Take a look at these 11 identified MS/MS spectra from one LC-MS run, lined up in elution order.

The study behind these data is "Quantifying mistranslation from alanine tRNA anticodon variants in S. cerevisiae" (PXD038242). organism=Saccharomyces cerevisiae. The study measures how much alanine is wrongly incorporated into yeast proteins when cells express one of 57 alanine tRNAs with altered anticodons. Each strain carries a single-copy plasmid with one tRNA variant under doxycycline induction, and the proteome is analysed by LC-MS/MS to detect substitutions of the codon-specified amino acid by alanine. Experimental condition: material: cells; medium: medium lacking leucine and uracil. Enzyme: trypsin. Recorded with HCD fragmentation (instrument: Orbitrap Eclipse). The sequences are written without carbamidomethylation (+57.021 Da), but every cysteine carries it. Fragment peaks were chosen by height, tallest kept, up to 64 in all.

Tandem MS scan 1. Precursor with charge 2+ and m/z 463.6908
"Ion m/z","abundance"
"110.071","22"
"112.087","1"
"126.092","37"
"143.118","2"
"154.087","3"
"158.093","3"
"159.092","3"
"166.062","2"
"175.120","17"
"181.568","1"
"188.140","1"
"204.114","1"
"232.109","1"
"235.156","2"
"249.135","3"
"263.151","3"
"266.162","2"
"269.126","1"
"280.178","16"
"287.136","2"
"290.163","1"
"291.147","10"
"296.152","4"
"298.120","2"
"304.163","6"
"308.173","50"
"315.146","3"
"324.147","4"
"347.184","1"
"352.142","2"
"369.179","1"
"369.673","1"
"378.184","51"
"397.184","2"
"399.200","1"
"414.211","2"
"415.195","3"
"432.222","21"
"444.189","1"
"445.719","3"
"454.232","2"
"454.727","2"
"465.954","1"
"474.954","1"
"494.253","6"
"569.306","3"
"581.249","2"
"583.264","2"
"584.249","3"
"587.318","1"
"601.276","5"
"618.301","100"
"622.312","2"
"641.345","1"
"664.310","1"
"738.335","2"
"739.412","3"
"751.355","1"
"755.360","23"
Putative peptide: DM(ox)CEISR
Probability correct: 0.90
Bond coverage: 2 of 6
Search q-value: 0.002
Organism: Saccharomyces cerevisiae
Annotation: {"175.120": "y1", "324.147": "y5-NH3^2+", "158.093": "y1-NH3", "664.310": "y5", "112.087": "Imm-R-NH3"}

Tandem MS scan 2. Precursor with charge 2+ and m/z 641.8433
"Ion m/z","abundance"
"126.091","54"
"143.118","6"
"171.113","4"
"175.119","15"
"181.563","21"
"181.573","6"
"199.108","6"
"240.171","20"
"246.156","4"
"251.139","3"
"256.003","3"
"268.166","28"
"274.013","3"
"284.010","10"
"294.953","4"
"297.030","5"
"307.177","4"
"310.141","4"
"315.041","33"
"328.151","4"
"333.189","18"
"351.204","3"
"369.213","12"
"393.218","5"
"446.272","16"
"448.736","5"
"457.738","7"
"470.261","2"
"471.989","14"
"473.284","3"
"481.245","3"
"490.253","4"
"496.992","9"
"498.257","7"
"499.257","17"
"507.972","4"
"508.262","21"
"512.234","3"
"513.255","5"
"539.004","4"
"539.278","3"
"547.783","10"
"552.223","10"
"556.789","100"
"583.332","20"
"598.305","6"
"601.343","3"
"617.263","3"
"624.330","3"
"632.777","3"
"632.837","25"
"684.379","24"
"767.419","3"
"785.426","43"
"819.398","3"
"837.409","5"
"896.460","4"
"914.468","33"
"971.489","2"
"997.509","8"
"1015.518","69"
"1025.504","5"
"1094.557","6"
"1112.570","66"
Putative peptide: K(ac)PTETTHLSAR
Probability correct: 0.99
Bond coverage: 10 of 10
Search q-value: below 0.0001
Organism: Saccharomyces cerevisiae
Annotation: {"556.789": "y10^2+", "1015.518": "y9", "1112.570": "y10", "126.091": "Imm-K(ac)-NH3", "785.426": "y7", "914.468": "y8", "268.166": "b2", "632.837": "prec-H2O^2+", "684.379": "y6", "508.262": "y9^2+", "583.332": "y5", "240.171": "a2", "333.189": "y3", "499.257": "y9-H2O^2+", "446.272": "y4", "175.119": "y1", "369.213": "b3", "547.783": "y10-H2O^2+", "997.509": "y9-H2O", "457.738": "y8^2+", "498.257": "b4", "199.108": "int PT", "143.118": "a1", "1094.557": "y10-H2O", "837.409": "b7", "448.736": "y8-H2O^2+", "393.218": "y7^2+", "246.156": "y2", "310.141": "int PTE-H2O", "171.113": "int PT-CO", "896.460": "y8-H2O", "328.151": "int PTE", "767.419": "y7-H2O", "351.204": "b3-H2O", "819.398": "b7-H2O", "251.139": "b2-NH3", "470.261": "a4"}

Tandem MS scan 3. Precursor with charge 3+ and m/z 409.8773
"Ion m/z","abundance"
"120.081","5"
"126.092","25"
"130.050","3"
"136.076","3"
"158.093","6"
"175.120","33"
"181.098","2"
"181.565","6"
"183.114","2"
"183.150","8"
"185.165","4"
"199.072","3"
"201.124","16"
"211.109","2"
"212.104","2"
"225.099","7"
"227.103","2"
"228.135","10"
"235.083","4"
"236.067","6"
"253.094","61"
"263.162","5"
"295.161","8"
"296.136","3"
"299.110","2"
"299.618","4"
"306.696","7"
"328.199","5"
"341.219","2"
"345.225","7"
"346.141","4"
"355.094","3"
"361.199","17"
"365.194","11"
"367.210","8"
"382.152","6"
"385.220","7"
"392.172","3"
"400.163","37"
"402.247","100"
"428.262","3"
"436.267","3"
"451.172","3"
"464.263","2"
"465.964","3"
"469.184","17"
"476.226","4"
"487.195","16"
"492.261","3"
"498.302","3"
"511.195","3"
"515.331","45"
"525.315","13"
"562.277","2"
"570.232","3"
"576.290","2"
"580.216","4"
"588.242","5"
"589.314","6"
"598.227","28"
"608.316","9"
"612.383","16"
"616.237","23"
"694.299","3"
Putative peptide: DHFSEPLGK(ac)R
Probability correct: 0.99
Bond coverage: 8 of 9
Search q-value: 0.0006
Organism: Saccharomyces cerevisiae
Annotation: {"402.247": "y3", "253.094": "b2", "515.331": "y4", "400.163": "b3", "175.120": "y1", "598.227": "b5-H2O", "126.092": "Imm-K(ac)-NH3", "616.237": "b5", "469.184": "b4-H2O", "487.195": "b4", "612.383": "y5", "228.135": "int GK(ac)", "345.225": "y2", "385.220": "y3-NH3", "225.099": "a2", "306.696": "y5^2+", "382.152": "b3-H2O", "158.093": "y1-NH3", "120.081": "Imm-F", "328.199": "y2-NH3", "588.242": "a5", "299.618": "b5-H2O^2+", "235.083": "b2-H2O", "498.302": "y4-NH3", "341.219": "int LGK(ac)", "227.103": "int EP"}

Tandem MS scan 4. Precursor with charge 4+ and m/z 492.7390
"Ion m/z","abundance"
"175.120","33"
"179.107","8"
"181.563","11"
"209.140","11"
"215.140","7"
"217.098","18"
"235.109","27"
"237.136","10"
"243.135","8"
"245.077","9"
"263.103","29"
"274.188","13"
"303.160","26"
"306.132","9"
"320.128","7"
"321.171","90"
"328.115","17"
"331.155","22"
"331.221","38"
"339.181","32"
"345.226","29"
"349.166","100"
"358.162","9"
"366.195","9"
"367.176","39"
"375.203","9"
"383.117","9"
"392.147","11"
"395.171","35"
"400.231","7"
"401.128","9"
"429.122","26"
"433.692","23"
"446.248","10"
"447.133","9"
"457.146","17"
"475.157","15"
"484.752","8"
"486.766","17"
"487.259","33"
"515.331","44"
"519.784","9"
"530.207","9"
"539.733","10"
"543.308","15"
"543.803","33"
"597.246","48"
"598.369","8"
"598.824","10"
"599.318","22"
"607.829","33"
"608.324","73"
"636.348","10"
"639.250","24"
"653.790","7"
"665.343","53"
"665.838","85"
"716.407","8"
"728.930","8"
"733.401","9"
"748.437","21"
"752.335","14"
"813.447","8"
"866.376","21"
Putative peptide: DDRDHINPDDLM(ox)K(ac)AVR
Probability correct: 0.99
Bond coverage: 10 of 15
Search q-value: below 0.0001
Organism: Saccharomyces cerevisiae
Annotation: {"665.343": "y11^2+", "597.246": "b10^2+", "515.331": "y4", "175.120": "y1", "345.226": "y3", "639.250": "b5", "433.692": "b7^2+", "866.376": "b7", "328.115": "int PDD", "752.335": "b6", "274.188": "y2", "539.733": "b9^2+", "598.369": "y5-CH4SO", "320.128": "b5^2+", "653.790": "b11^2+"}

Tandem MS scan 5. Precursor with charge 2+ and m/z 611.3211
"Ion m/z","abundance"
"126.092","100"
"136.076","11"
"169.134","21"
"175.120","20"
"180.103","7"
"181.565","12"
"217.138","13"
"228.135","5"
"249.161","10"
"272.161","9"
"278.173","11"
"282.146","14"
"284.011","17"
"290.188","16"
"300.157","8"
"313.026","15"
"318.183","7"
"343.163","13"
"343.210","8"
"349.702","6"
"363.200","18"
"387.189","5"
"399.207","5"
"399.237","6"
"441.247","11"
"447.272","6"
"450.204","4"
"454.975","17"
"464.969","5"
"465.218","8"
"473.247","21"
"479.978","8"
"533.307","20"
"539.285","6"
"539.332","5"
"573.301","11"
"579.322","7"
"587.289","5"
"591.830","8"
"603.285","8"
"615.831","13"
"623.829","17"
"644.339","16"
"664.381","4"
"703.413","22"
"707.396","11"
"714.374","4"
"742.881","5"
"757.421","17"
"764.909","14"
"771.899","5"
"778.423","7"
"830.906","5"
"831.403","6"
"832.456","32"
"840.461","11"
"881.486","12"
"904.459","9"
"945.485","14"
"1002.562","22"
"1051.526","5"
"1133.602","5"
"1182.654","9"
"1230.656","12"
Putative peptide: K(ac)FM(ox)LATEPAR
Probability correct: 0.90
Bond coverage: 7 of 9
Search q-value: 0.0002
Organism: Saccharomyces cerevisiae
Annotation: {"126.092": "Imm-K(ac)-NH3", "175.120": "y1", "757.421": "y7", "644.339": "y6", "290.188": "a2", "840.461": "y8-CH4SO", "573.301": "y5", "904.459": "y8", "343.210": "y3", "465.218": "b3", "579.322": "prec-CH4SO^2+", "318.183": "b2", "1051.526": "y9"}

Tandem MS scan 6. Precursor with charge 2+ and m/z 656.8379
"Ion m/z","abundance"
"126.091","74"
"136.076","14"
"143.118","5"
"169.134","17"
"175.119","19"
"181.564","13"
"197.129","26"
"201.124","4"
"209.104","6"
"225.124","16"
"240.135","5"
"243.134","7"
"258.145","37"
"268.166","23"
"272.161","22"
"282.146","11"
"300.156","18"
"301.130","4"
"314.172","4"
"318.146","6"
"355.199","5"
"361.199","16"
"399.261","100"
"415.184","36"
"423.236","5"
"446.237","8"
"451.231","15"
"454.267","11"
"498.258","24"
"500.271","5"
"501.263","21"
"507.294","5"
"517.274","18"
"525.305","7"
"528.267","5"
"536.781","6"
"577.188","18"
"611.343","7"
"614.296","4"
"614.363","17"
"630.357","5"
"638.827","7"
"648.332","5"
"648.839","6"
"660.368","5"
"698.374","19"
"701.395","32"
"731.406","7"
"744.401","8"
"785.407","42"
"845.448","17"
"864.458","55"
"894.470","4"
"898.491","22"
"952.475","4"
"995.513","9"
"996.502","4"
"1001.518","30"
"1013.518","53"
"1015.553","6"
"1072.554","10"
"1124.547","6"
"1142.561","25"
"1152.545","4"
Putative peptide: K(ac)EDLSSIHWR
Probability correct: 0.99
Bond coverage: 9 of 9
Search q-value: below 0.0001
Organism: Saccharomyces cerevisiae
Annotation: {"126.091": "Imm-K(ac)-NH3", "1013.518": "y8", "785.407": "y6", "415.184": "b3", "1142.561": "y9", "498.258": "y3", "898.491": "y7", "272.161": "a2", "175.119": "y1", "698.374": "y5", "300.156": "b2", "361.199": "y2", "282.146": "b2-H2O", "995.513": "y8-H2O", "611.343": "y4", "1124.547": "y9-H2O", "500.271": "a4", "528.267": "b4", "143.118": "a1", "952.475": "b8"}

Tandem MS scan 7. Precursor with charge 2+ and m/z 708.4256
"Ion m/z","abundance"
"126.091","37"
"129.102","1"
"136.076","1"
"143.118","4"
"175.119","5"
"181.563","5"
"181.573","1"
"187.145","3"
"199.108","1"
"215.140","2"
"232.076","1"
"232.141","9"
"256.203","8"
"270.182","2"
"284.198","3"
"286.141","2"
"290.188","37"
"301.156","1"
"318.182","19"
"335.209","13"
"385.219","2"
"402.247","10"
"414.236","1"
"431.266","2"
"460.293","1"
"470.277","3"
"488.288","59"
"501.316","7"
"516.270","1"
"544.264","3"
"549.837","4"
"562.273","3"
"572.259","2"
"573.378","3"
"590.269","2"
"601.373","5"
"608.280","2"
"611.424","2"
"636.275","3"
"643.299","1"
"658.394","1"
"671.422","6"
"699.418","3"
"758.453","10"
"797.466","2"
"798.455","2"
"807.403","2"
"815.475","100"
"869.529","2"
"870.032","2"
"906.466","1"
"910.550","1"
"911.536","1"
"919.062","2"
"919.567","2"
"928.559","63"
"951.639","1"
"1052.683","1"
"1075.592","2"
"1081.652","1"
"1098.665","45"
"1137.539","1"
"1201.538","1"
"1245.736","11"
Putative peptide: IGLGFK(ac)KLVNER
Probability correct: 0.90
Bond coverage: 5 of 11
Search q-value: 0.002
Organism: Saccharomyces cerevisiae
Annotation: {"928.559": "y7", "488.288": "b5", "126.091": "Imm-K(ac)-NH3", "318.182": "int LGF", "1245.736": "y10", "758.453": "y6", "256.203": "a3", "175.119": "y1", "143.118": "a2", "470.277": "b5-H2O", "284.198": "b3", "699.418": "prec-H2O^2+", "910.550": "y7-H2O", "658.394": "b6", "460.293": "a5", "911.536": "y7-NH3"}

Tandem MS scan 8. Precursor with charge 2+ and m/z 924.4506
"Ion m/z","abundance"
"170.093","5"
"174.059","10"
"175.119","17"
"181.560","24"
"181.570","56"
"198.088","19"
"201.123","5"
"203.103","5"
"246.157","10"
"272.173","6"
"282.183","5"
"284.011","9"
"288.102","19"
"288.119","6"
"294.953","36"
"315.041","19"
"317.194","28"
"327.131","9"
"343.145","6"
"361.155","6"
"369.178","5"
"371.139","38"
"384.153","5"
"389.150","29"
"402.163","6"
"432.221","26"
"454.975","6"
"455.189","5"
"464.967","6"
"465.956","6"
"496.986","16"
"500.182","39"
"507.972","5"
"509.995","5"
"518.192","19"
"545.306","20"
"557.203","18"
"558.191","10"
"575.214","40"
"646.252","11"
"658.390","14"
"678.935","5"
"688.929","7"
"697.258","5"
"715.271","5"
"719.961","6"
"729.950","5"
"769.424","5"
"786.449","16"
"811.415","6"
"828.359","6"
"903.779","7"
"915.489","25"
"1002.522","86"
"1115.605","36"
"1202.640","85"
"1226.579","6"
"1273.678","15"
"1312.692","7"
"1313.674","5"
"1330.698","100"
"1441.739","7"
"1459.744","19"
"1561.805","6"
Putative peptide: (ac)-MNTEGASLSEQLLDAAR
Probability correct: 0.99
Bond coverage: 16 of 16
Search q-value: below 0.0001
Organism: Saccharomyces cerevisiae
Annotation: {"1330.698": "y13", "1002.522": "y9", "1202.640": "y11", "575.214": "b5", "500.182": "b4-H2O", "371.139": "b3-H2O", "1115.605": "y10", "389.150": "b3", "317.194": "y3", "432.221": "y4", "915.489": "y8", "545.306": "y5", "288.102": "b2", "518.192": "b4", "1459.744": "y14", "557.203": "b5-H2O", "175.119": "y1", "786.449": "y7", "1273.678": "y12", "658.390": "y6", "646.252": "b6", "246.157": "y2", "174.059": "b1", "558.191": "b5-NH3", "1312.692": "y13-H2O", "1441.739": "y14-H2O", "828.359": "b8-H2O", "288.119": "int TEG", "402.163": "int NTEG", "361.155": "a3", "715.271": "b7-H2O", "201.123": "int SL", "769.424": "y7-NH3", "1313.674": "y13-NH3"}

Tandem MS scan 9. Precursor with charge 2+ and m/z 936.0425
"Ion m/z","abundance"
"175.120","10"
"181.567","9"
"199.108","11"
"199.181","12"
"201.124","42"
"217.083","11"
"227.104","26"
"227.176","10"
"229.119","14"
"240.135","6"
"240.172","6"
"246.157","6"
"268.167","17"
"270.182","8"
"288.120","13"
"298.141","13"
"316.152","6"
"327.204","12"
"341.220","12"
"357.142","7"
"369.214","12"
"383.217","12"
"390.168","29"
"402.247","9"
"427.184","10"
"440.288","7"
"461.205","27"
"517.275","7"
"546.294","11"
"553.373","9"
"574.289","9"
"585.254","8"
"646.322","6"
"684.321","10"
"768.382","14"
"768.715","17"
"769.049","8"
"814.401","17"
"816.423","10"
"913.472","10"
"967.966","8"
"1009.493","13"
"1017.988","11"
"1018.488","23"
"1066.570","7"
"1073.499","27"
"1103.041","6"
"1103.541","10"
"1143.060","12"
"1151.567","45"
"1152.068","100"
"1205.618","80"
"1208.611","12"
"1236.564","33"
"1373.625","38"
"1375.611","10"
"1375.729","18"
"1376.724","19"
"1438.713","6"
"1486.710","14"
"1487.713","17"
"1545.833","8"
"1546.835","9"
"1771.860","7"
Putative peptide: IIVK(ac)GLPVYLTDDNLR
Probability correct: 0.99
Bond coverage: 9 of 15
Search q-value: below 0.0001
Organism: Saccharomyces cerevisiae
Annotation: {"1205.618": "y10", "1376.724": "y12 13C", "1375.729": "y12", "1009.493": "y8", "199.181": "a2", "227.176": "b2", "175.120": "y1", "553.373": "b5", "402.247": "y3", "1546.835": "y13 13C", "1545.833": "y13", "517.275": "y4"}

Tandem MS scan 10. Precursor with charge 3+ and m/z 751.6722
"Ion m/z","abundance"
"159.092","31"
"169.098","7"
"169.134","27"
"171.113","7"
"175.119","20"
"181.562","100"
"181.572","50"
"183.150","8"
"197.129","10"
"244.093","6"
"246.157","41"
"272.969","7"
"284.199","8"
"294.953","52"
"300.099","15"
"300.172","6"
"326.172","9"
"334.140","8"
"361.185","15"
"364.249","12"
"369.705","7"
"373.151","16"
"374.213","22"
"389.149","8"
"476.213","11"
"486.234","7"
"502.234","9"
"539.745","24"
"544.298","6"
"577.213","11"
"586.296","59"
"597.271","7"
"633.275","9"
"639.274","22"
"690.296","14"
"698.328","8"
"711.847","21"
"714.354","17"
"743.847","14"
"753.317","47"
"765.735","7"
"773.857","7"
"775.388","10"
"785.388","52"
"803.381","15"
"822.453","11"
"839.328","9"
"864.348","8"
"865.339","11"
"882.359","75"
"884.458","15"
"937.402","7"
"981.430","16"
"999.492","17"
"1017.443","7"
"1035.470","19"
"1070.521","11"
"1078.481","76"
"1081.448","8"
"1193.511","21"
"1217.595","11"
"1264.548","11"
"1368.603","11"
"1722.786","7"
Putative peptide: GLMCDLLWADPVENYDDAR
Probability correct: 0.99
Bond coverage: 15 of 18
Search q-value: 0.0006
Organism: Saccharomyces cerevisiae
Annotation: {"1078.481": "y9", "882.359": "y7", "753.317": "y6", "246.157": "y2", "159.092": "Imm-W", "539.745": "y9^2+", "639.274": "y5", "1193.511": "y10", "175.119": "y1", "981.430": "y8", "373.151": "int WAD", "361.185": "y3", "803.381": "b7", "690.296": "b6", "1264.548": "y11", "476.213": "y4", "865.339": "y7-NH3", "577.213": "b5", "775.388": "a7", "326.172": "int PVE", "502.234": "int CDLL", "389.149": "int CDL", "864.348": "y7-H2O", "486.234": "int LWAD", "171.113": "b2"}

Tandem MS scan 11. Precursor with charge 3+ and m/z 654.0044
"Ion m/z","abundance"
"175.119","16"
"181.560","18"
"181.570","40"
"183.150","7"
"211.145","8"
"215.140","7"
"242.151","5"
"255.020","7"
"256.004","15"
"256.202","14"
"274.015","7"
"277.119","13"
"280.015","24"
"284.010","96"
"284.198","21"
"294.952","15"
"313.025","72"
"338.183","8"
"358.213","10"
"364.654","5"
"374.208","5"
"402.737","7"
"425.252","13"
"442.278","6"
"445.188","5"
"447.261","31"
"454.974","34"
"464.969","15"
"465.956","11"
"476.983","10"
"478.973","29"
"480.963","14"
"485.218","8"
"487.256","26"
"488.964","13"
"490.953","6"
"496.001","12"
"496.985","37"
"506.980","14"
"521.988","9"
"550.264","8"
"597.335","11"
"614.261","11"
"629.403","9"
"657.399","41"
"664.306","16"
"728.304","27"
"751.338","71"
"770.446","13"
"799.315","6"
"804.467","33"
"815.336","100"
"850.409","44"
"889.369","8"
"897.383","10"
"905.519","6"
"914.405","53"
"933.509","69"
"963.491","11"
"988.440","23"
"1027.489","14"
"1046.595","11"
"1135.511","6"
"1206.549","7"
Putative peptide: K(ac)LYPLFEIVSNEM(ox)YR
Probability correct: 0.95
Bond coverage: 12 of 14
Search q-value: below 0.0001
Organism: Saccharomyces cerevisiae
Annotation: {"815.336": "y6", "751.338": "y6-CH4SO", "933.509": "b7", "914.405": "y7", "850.409": "y7-CH4SO", "657.399": "b5", "804.467": "b6", "447.261": "b3", "728.304": "y5", "487.256": "int PLFE", "284.198": "b2", "664.306": "y5-CH4SO", "175.119": "y1", "1027.489": "y8", "256.202": "a2", "1046.595": "b8", "614.261": "y4", "963.491": "y8-CH4SO", "897.383": "y7-NH3", "358.213": "int PLF", "629.403": "a5", "485.218": "y3", "338.183": "y2", "550.264": "y4-CH4SO", "402.737": "b6^2+", "905.519": "a7", "374.208": "int LYP", "364.654": "y5^2+"}